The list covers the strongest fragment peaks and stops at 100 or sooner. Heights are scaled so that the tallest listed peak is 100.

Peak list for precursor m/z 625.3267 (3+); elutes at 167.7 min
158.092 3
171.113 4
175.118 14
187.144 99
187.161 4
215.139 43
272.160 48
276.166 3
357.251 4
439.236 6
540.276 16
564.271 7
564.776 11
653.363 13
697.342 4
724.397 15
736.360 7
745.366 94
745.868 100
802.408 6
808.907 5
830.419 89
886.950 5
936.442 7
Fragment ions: {"158.092": "y1-NH3", "171.113": "internal-LG", "175.118": "y1", "187.144": "a2", "215.139": "b2", "272.160": "b3", "276.166": "y2", "540.276": "y4", "653.363": "y5", "724.397": "y6", "736.360": "y13-H2O++", "745.366": "y13++", "745.868": "y13++ iso1", "830.419": "y15++"}
Assignment: TLGLPTGPYVEALTYTR with a sodium ion in place of a proton (+21.982 Da) (unlocalised)
Confidence in the match: probable, 90%

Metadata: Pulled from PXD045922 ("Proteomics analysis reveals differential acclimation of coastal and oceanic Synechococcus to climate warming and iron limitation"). Recorded for this sample: organism: Synechococcus sp; material: cells; medium: Aquil synthetic seawater. Protease: trypsin. Instrument used: Q Exactive.